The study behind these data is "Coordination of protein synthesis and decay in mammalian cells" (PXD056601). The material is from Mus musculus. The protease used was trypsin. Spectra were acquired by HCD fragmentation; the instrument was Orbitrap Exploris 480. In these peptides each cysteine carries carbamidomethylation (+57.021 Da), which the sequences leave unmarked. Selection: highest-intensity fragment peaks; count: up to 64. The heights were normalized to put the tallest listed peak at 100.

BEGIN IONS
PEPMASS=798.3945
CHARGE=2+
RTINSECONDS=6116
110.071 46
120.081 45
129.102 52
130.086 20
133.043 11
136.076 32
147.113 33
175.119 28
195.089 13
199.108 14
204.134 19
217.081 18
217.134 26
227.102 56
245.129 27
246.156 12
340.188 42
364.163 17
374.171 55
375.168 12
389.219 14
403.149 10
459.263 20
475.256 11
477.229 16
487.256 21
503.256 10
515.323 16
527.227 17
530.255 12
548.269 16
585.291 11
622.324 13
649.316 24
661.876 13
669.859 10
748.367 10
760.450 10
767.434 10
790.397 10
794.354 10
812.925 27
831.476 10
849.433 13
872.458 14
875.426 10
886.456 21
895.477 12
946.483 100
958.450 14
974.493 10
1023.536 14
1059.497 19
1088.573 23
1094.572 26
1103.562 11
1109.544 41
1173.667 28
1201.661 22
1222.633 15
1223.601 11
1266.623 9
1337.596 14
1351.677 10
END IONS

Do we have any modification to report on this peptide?
No, there is none to report.

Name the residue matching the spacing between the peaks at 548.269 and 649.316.
The gap amounts to 101.047; the matching residue is threonine (T) at residue mass 101.048.

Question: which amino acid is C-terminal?
K = lysine.

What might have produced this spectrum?
FPEIYPSITADQSK (0.90)

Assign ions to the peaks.
120.081	imm(F)
129.102	y1-H2O
130.086	y1-NH3
136.076	imm(Y)
147.113	y1
217.134	a2
245.129	b2
340.188	PEI internal
374.171	b3
459.263	a4
477.229	y4
487.256	b4
530.255	y5-H2O
548.269	y5
585.291	PSITAD internal
649.316	y6
849.433	y8
946.483	y9
1109.544	y10
1222.633	y11
1351.677	y12

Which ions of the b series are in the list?
b2, b3 and b4.

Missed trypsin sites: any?
No missed cleavages.

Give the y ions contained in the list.
y1, y4, y5, y6, y8, y9, y10, y11 and y12.

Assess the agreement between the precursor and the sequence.
Compared with the calculated m/z (798.4012), the error amounts to -8.4 ppm.